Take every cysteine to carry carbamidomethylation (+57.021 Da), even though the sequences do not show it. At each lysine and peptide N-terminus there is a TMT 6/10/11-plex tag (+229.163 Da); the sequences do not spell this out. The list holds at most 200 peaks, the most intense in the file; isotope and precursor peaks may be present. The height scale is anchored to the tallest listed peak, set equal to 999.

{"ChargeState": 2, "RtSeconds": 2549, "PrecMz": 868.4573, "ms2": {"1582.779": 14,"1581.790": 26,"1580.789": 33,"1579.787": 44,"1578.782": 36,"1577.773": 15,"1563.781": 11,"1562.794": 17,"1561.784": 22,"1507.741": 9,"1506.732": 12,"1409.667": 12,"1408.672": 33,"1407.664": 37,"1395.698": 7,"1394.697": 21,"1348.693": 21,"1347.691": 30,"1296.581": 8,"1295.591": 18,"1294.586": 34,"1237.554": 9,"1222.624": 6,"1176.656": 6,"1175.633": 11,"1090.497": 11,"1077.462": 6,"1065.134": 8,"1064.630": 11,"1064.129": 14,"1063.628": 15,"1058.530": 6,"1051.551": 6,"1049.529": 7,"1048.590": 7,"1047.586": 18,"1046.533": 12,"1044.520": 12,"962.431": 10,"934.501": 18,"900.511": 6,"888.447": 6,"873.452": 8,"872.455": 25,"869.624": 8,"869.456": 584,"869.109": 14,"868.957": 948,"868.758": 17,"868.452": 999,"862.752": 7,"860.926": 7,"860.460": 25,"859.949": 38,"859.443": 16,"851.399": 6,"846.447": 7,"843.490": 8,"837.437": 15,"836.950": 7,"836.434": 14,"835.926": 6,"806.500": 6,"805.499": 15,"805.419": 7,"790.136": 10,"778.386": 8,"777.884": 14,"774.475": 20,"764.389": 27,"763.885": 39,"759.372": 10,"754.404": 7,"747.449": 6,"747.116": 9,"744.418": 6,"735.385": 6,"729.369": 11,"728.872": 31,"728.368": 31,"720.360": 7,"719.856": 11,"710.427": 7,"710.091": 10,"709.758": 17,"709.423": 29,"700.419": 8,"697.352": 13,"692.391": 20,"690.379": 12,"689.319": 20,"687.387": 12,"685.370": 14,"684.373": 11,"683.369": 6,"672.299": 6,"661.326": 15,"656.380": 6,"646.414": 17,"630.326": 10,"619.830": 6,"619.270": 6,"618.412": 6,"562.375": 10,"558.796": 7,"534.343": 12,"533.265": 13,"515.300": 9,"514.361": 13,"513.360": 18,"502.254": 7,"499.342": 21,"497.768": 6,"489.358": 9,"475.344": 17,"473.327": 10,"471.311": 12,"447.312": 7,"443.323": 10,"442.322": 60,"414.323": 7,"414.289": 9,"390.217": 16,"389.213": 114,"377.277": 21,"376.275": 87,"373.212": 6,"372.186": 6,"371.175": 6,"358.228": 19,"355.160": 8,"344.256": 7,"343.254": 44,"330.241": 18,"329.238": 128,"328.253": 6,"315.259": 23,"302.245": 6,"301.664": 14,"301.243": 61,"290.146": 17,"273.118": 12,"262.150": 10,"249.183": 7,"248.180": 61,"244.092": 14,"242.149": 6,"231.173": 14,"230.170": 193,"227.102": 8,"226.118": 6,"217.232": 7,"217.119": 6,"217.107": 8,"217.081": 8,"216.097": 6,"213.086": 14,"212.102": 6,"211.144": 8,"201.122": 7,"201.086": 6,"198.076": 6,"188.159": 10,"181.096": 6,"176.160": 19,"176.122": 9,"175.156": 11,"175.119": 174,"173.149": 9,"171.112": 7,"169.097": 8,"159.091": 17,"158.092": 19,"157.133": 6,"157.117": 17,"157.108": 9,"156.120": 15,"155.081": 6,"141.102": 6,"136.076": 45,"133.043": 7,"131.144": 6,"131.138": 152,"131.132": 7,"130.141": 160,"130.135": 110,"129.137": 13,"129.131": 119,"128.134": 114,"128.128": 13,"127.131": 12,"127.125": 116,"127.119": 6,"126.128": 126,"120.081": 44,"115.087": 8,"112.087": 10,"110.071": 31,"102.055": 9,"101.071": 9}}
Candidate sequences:
1) VLGFQCIGAGDVN[Deamidated]R	99%
Mods: deamidation on N13 | Formula: C72[13C]4H123N20[15N]O23S | Monoisotopic mass: 1734.8926 Da | Mass error: +4.3 ppm | Explained intensity: 73% | Backbone bonds with an ion: 11 of 13 | Precursor neutral mass: 1734.900 Da | Residues whose order the peaks leave open: G8-A9, G10-D11
Annotation: y1 (175.119), y2 (290.146), y3 (389.213), y7 (689.319), y9 (962.431), y10 (1090.497), y11 (1237.554), y12 (1294.586), y13 (1407.664), b1 (329.238), b2 (442.322), b3 (499.342), b4 (646.414), b5 (774.475), b6 (934.501), b7 (1047.586), b9 (1175.633), b11 (1347.691), b13 (1561.784), y1-18 (157.108), y1-17 (158.092), y2-17 (273.118), y3-17 (372.186), y7-17 (672.299), a1 (301.243), a2 (414.323), a4 (618.412), prec-18^2+ (859.443), prec^2+ (868.452), internal IGA (242.149), internal AGD (244.092), imm Q (101.071), imm R-17 (112.087), imm F (120.081), imm C(cam) (133.043), tag ion (230.170), tag reporter (126.128), tag reporter (127.119), tag reporter (127.125), tag reporter (127.131), tag reporter (128.128), tag reporter (128.134), tag reporter (129.131), tag reporter (129.137), tag reporter (130.135), tag reporter (130.141), tag reporter (131.132), tag reporter (131.138), tag reporter (131.144), y1 13C (176.122), tag ion 13C (231.173), a1 13C (302.245), b1 13C (330.241), y3 13C (390.217), b2 13C (443.323), prec^2+ 13C (868.957), prec^2+ 13C2 (869.456), b7 13C (1048.590), y12 13C (1295.591), b11 13C (1348.693), y13 13C (1408.672), y13 13C2 (1409.667), b13 13C (1562.794)

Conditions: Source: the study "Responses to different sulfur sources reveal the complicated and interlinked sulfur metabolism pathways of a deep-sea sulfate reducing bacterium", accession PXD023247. Derived from Oceanidesulfovibrio marinus. Conditions of this sample: run type: fraction series; strain: CS1; material: cells. The peptides result from digestion with trypsin. Instrument: Q Exactive Plus, HCD.